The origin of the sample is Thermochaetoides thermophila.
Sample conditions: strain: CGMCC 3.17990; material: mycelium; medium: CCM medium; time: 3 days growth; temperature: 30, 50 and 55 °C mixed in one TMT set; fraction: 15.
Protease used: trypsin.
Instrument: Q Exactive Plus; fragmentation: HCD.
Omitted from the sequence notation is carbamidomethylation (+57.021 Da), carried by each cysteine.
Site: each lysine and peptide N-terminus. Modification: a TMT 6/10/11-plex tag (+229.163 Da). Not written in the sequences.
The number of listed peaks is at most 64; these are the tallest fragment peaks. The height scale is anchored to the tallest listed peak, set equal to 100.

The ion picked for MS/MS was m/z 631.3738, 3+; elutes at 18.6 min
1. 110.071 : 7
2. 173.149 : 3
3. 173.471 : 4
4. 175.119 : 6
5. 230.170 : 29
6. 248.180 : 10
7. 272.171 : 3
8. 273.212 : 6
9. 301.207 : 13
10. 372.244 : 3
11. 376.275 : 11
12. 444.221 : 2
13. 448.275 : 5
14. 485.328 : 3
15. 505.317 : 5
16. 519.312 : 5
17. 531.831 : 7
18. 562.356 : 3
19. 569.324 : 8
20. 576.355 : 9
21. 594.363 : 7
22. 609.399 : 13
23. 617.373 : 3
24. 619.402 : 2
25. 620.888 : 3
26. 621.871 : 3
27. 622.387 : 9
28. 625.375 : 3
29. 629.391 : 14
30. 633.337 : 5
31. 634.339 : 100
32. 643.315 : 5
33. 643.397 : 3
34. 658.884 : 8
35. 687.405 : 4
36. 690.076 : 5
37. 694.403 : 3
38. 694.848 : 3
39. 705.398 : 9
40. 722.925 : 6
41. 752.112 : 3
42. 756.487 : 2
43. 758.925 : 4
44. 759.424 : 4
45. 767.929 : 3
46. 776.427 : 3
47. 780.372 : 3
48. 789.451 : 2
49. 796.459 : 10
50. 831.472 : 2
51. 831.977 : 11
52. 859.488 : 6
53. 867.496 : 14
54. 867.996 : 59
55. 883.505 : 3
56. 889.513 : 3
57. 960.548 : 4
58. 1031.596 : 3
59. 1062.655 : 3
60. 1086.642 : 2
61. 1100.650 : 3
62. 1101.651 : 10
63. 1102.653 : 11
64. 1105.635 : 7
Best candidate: AFADPVKEAEK
Estimated probability: 99%
Competing matches: none found
Modifications: only the fixed ones | Theoretical neutral mass: 1891.1023 Da | Intensity explained: 49% | Bond coverage: 9 of 10 | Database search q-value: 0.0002 | Source protein: FAD-dependent oxidoreductase 2 FAD-binding domain-containing protein (CTHT_0020680, G0S3E1) | Taxon: Chaetomium thermophilum | Neutral mass: 1891.100 Da
Fragment annotation:
634.339 → b4
230.170 → intact tag
301.207 → b1
376.275 → y1
796.459 → y10++
576.355 → y3
705.398 → y4
658.884 → b8++
594.363 → b7++
531.831 → y5++
273.212 → a1
722.925 → y9++
505.317 → y2
448.275 → b2
519.312 → b3
687.405 → y8++
759.424 → b10++ M+1
758.925 → b10++
694.403 → b9++
625.375 → p-H2O+++
620.888 → y7-H2O++
1062.655 → y5
883.505 → PVKEAE internal